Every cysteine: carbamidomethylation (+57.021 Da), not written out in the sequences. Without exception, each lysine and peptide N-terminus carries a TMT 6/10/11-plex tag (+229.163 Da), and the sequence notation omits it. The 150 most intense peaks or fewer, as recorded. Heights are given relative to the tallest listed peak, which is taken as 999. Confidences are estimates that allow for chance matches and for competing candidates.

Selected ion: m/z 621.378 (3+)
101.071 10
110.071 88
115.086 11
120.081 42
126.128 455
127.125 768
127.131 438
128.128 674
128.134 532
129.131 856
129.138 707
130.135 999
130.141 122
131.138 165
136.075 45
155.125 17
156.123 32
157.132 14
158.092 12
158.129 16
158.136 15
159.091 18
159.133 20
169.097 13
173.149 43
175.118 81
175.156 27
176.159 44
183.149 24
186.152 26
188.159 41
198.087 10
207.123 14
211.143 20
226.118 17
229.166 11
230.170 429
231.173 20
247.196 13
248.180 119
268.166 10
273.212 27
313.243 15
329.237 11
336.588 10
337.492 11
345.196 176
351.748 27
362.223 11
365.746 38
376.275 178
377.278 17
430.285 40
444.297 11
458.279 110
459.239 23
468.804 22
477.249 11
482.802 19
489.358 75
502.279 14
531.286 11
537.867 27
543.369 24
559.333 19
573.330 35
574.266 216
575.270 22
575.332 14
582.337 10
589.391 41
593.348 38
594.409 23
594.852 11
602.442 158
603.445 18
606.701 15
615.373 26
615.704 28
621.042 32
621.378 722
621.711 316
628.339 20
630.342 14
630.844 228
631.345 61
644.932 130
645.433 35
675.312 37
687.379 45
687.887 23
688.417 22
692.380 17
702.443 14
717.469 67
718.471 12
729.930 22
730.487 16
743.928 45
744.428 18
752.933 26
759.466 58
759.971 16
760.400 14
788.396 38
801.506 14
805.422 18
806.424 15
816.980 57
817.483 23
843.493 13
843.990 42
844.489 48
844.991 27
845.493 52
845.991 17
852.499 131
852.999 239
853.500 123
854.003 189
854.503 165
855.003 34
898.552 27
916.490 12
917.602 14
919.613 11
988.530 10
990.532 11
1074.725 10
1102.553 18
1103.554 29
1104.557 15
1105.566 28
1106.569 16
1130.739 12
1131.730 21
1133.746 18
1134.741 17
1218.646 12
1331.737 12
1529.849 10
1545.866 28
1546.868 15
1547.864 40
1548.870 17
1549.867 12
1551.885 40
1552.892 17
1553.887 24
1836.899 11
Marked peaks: 126.128 is reporter ion | 127.125 is reporter ion | 127.131 is reporter ion | 128.128 is reporter ion | 128.134 is reporter ion | 129.131 is reporter ion | 129.138 is reporter ion | 130.135 is reporter ion | 130.141 is reporter ion | 131.138 is reporter ion | 230.170 is cleaved tag | 231.173 is cleaved tag 13C | 345.196 is b1 | 376.275 is y1 | 377.278 is y1 13C | 459.239 is b2 | 489.358 is y2 | 537.867 is y5^2+ | 573.330 is b6^2+ | 574.266 is b3 | 575.270 is b3 13C | 594.409 is y6^2+ | 602.442 is y3 | 603.445 is y3 13C | 615.373 is prec-H2O^3+ | 615.704 is prec-H2O^3+ 13C | 621.378 is prec^3+ | 621.711 is prec^3+ 13C | 630.844 is b7^2+ | 631.345 is b7^2+ 13C | 644.932 is y7^2+ | 645.433 is y7^2+ 13C | 675.312 is b4 | 687.379 is b8^2+ | 687.887 is b8^2+ 13C | 702.443 is y8^2+ | 717.469 is y4 | 718.471 is y4 13C | 743.928 is b9^2+ | 744.428 is b9^2+ 13C | 759.466 is y9^2+ | 759.971 is y9^2+ 13C | 760.400 is a5 | 788.396 is b5 | 1074.725 is y5
Peptide: DNDTLKDLLK [99%]
PTMs: only the fixed ones
Chemical formula: C74[13C]12H147N16[15N]3O25
Calculated monoisotopic mass: 1861.1129 Da
Matched intensity: 73%
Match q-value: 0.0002
Measured neutral mass: 1861.112 Da
Order taken from the database: none

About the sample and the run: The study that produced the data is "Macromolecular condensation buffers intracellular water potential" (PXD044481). Sample organism: Mus musculus. For digestion, trypsin was used. These are HCD spectra acquired on Q Exactive.